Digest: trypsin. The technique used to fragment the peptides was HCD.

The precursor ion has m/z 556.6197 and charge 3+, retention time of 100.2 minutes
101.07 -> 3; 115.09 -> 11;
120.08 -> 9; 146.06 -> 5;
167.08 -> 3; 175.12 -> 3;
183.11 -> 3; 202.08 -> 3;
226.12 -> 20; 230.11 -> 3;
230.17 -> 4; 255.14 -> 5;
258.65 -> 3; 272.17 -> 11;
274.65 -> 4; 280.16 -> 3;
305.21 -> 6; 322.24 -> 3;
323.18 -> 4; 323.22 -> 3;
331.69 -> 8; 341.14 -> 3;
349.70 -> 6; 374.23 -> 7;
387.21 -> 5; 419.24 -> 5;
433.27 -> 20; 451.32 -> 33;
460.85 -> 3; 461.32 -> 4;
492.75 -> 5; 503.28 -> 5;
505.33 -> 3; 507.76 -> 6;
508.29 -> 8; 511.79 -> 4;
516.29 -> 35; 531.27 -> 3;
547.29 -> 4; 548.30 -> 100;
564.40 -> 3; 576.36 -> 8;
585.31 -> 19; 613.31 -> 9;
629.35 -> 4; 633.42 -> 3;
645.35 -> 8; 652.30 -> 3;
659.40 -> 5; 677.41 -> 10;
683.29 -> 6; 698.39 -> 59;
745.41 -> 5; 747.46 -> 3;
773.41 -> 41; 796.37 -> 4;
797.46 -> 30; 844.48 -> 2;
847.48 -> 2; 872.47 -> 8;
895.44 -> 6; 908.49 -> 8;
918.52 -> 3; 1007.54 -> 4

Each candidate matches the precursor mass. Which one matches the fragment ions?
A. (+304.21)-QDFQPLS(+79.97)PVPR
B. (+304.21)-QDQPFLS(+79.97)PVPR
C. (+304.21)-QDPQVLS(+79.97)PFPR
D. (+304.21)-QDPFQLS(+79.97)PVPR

Choice C ((+304.21)-QDPQVLS(+79.97)PFPR). Matched b and y ion counts: 4 for A, 6 for B, 13 for C and 5 for D.

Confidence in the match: secure, 99%
Marked peaks: 101.07 (immonium Q), 120.08 (immonium F), 175.12 (y1+), 226.12 (internal PQ), 255.14 (y2-NH3+), 258.65 (y4++), 272.17 (y2+), 305.21 (whole tag), 341.14 (internal DPQ), 349.70 (y6-H3PO4++), 419.24 (y3+), 433.27 (b1+), 511.79 (y9-H3PO4++), 516.29 (y4+), 531.27 (b2-NH3+), 548.30 (b2+), 585.31 (y5-H3PO4+), 645.35 (b3+), 683.29 (y5+), 698.39 (y6-H3PO4+), 745.41 (a4+), 773.41 (b4+), 796.37 (y6+), 797.46 (y7-H3PO4+), 844.48 (a5+), 872.47 (b5+), 895.44 (y7+)